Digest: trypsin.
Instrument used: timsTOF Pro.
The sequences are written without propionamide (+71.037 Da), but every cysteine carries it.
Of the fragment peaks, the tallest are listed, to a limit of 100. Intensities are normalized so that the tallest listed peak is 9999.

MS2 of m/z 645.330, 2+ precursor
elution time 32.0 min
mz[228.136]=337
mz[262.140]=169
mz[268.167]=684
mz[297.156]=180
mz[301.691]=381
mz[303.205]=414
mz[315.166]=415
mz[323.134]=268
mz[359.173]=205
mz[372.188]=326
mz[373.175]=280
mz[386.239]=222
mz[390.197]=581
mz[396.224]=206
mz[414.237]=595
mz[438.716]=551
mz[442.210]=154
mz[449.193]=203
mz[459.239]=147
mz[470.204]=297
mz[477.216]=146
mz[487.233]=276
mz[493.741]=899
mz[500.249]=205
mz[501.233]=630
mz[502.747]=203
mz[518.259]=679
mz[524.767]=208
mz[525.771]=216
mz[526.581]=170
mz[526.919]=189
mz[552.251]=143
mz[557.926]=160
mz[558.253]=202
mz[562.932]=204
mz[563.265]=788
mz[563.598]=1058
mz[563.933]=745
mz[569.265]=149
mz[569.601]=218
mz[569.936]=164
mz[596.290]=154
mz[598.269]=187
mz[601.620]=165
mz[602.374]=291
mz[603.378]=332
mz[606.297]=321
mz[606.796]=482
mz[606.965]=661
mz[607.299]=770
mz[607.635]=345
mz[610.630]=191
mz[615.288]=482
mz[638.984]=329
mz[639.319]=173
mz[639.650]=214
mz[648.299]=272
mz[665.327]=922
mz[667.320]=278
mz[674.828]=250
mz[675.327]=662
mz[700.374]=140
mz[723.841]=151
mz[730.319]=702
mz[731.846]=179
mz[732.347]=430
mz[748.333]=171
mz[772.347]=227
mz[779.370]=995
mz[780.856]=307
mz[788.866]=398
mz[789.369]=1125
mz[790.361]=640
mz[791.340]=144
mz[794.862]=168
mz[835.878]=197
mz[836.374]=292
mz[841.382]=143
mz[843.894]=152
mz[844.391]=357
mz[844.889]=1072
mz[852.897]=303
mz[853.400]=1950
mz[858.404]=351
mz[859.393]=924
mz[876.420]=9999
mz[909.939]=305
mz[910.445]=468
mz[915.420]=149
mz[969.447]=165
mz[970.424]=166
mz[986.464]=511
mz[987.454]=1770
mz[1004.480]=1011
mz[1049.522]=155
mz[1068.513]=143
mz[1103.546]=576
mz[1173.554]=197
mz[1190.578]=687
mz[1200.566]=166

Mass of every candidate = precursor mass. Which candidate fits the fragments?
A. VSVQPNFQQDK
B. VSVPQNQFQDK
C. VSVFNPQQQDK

Answer: A
Matches among the b and y ions: 12 for A, 8 for B and 8 for C.

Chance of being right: 0.99
Fragment annotation: 262.140 = y2; 390.197 = y3; 518.259 = y4; 665.327 = y5; 779.370 = y6; 876.420 = y7; 438.716 = y7^2+; 1004.480 = y8; 502.747 = y8^2+; 1103.546 = y9; 1190.578 = y10; 414.237 = b4; 372.188 = y3-18; 373.175 = y3-17; 500.249 = y4-18; 501.233 = y4-17; 648.299 = y5-17; 858.404 = y7-18; 859.393 = y7-17; 986.464 = y8-18; 987.454 = y8-17; 493.741 = y8-18^2+; 1173.554 = y10-17; 268.167 = b3-18; 396.224 = b4-18; 386.239 = a4; 228.136 = int. VQ; 297.156 = int. SVQ-18; 315.166 = int. SVQ; 359.173 = int. PNF; 487.233 = int. QPNF; 615.288 = int. PNFQQ; 730.319 = int. PNFQQD